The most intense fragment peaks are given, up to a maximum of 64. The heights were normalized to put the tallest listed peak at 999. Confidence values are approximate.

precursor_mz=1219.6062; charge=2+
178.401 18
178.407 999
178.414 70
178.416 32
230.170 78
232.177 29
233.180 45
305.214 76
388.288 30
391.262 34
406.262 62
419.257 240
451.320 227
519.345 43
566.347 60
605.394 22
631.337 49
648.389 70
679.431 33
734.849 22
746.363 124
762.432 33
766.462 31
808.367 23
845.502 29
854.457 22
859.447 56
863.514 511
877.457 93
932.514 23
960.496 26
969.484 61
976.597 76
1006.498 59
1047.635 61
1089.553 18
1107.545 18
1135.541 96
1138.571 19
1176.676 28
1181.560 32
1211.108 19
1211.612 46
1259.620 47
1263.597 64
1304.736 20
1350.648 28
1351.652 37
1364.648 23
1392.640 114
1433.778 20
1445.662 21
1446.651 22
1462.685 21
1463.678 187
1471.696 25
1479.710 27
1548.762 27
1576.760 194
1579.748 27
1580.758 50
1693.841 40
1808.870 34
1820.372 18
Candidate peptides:
1. [+304.2071]-NPDDITQE[-18.0106]EYGEFYK[+304.2071] | 35%
2. [+304.2071]-NPDDITQEE[-18.0106]YGEFYK[+304.2071] | 25%
3. [+304.2071]-NPDDITQEEYGE[-18.0106]FYK[+304.2071] | 25%
Localization is not certain.
Protein match: Heat shock protein HSP 90-beta (HSP90AB1, P08238)
Protein positions: 292-306
Protein's organism: Homo sapiens
Annotation, assuming the first: 305.21 [cleaved tag] | 391.26 [a1] | 419.26 [b1] | 451.32 [y1] | 631.34 [b3] | 746.36 [b4] | 859.45 [b5] | 960.50 [b6] | 1350.65 [y8] | 1351.65 [y8 iso1] | 1579.75 [y10] | 1580.76 [y10 iso1]

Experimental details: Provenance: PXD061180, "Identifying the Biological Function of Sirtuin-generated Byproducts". Organism: Homo sapiens. The sample: strain: HCT116; material: cell lysate; extract: soluble fraction after 48-58 °C heat gradient; multiplexed treatments: water control, O-acetyl-ADP-ribose, ADP-ribose, nicotinamide, NAD, AMP (1 mM each). Digestion of the proteins employed trypsin. Fragmentation: HCD; instrument: Orbitrap Fusion Lumos.